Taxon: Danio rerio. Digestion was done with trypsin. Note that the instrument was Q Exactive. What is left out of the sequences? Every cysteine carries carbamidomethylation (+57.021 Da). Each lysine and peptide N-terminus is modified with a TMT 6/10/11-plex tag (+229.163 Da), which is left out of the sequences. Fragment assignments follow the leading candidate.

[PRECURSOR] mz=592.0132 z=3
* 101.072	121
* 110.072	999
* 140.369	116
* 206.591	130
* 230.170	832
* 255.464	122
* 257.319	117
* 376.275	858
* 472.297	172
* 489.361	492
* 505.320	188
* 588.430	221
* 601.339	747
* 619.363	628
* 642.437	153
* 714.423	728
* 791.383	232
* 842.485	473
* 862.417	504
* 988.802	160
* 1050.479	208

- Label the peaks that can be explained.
  376.275 → y1
505.320 → y2
619.363 → y3
472.297 → b2
601.339 → b3
714.423 → b4
842.485 → b5
101.072 → imm Q
230.170 → cleaved tag

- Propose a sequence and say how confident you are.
  * IEELQLTVNEK (confident)

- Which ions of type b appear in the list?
  b2, b3, b4 and b5.

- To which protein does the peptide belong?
  26S proteasome regulatory subunit 8 (psmc5, Q6AZC1), residues 28 to 38.

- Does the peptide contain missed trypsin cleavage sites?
  The peptide contains none.